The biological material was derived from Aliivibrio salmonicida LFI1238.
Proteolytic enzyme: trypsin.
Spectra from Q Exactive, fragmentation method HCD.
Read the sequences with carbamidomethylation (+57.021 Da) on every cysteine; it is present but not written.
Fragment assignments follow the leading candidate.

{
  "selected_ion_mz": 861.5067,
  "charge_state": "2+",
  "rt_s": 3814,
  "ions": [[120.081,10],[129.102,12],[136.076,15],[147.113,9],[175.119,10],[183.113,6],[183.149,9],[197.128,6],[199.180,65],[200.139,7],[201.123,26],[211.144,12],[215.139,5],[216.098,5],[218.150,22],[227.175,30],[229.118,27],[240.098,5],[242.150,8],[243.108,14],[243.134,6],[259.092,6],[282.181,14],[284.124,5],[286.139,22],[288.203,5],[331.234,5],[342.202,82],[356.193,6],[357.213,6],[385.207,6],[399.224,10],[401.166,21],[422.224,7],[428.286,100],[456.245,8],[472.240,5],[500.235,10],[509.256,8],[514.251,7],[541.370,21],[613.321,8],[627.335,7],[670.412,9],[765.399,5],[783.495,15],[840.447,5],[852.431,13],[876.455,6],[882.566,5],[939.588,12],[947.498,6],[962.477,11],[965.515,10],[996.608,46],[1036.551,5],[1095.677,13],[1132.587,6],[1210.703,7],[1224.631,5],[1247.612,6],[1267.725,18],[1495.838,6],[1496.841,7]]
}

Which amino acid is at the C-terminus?
It is lysine (K).

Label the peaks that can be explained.
129.102 = y1-H2O, 147.113 = y1, 183.149 = LP-CO internal, 199.180 = a2, 200.139 = y2-H2O, 201.123 = y2-NH3, 211.144 = LP internal, 215.139 = LE-CO internal, 218.150 = y2, 227.175 = b2, 229.118 = ID internal, 243.134 = LE internal, 282.181 = PLA internal, 286.139 = DLG internal, 331.234 = y3, 342.202 = b3, 385.207 = LGDV internal, 399.224 = IDLG internal, 401.166 = DLGD internal, 428.286 = y4, 541.370 = y5, 627.335 = b6, 670.412 = y6, 783.495 = y7, 840.447 = b9, 882.566 = y8, 939.588 = y9, 996.608 = y10, 1095.677 = y11, 1210.703 = y12, 1267.725 = y13, 1495.838 = y15, 1496.841 = y15 13C

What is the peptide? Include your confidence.
IIDLGDVGGVLELPLAK 99%

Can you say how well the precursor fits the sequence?
The expected m/z is 861.5060, making the error +0.8 ppm.

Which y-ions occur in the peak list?
y1, y2, y3, y4, y5, y6, y7, y8, y9, y10, y11, y12, y13 and y15.

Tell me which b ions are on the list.
b2, b3, b6 and b9.